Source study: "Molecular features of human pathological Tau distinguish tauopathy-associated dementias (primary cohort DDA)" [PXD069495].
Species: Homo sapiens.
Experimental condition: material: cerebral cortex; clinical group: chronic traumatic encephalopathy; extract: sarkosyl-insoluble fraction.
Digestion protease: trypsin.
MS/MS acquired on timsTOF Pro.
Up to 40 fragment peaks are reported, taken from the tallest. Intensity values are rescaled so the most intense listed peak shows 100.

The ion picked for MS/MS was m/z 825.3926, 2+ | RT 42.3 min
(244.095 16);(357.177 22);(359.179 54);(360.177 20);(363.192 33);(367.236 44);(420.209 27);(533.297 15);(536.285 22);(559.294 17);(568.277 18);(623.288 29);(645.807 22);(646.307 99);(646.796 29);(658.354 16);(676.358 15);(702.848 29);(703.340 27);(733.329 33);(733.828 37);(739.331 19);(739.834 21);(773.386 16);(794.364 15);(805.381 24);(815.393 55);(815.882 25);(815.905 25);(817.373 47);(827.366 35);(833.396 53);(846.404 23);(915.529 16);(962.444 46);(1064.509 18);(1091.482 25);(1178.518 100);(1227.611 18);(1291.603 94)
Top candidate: LAC[+71.0371]LSEEGNEIESGK (99%)
Mods: propionamide on C3; Molecular formula: C67H112N18O28S; Monoisotopic mass: 1648.7614 Da; Mass error: +5.6 ppm; Share of listed intensity explained: 57%; Backbone bonds with an ion: 8 of 14; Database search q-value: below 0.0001; Protein match: Exosome complex exonuclease RRP44 (DIS3, Q9Y2L1); Protein positions: 211-225; Protein's organism: Homo sapiens; Order not fixed by the main ion series: L1-A2, G8-E10, E12-K15
Peaks accounted for:
(244.095 16) int NE;(357.177 22) int NEI;(359.179 54) b3;(360.177 20) ?;(363.192 33) ?;(367.236 44) ?;(420.209 27) y4;(533.297 15) y5;(536.285 22) ?;(559.294 17) b5;(568.277 18) ?;(623.288 29) ?;(645.807 22) ?;(646.307 99) y12++;(646.796 29) ?;(658.354 16) ?;(676.358 15) ?;(702.848 29) ?;(703.340 27) ?;(733.329 33) y13++;(733.828 37) y13++ isotope;(739.331 19) ?;(739.834 21) ?;(773.386 16) ?;(794.364 15) ?;(805.381 24) ?;(815.393 55) y8-H2O;(815.882 25) ?;(815.905 25) ?;(817.373 47) b7;(827.366 35) ?;(833.396 53) y8;(846.404 23) ?;(915.529 16) ?;(962.444 46) y9;(1064.509 18) ?;(1091.482 25) y10;(1178.518 100) y11;(1227.611 18) ?;(1291.603 94) y12